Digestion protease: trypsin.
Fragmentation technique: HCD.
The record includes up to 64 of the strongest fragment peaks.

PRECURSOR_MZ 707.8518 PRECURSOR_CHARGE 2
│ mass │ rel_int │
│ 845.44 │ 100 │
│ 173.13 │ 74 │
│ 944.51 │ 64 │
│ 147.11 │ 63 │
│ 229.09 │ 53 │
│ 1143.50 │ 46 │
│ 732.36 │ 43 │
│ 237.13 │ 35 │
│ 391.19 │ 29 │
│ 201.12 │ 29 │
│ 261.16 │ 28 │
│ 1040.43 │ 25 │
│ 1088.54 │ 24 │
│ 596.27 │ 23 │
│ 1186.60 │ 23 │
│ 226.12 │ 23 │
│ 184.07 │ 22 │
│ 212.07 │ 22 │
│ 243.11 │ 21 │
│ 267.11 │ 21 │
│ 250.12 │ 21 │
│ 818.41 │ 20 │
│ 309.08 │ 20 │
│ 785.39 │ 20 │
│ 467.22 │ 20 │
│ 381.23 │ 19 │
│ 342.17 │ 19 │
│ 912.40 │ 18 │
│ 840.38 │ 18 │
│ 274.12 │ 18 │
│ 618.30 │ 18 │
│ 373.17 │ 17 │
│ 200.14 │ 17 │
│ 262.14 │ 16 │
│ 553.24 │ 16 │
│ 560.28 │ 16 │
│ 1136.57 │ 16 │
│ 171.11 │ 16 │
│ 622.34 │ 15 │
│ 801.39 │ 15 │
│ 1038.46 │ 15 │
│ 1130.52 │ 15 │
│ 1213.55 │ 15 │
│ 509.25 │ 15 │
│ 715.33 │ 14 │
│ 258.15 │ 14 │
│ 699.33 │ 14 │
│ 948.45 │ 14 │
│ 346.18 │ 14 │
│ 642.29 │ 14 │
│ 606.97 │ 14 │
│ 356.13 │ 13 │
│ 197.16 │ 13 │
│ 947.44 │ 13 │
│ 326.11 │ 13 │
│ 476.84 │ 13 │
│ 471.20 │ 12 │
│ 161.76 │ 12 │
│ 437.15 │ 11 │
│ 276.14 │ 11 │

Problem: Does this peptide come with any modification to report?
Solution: Negative.

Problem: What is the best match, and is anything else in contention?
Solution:
- NNNQVLNNIEDK - 0.99

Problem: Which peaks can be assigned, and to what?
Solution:
845.44: y_7
944.51: y_8
147.11: y_1
229.09: b_2
732.36: y_6
391.19: y_3
1186.60: y_10
212.07: b_2-NH3
618.30: y_5
373.17: y_3-H2O
262.14: y_2
553.24: b_5-NH3
715.33: y_6-NH3
699.33: precursor-NH3²⁺
326.11: b_3-NH3
471.20: b_4

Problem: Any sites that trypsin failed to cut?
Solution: Zero missed sites.

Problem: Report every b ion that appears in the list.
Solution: b2 and b4.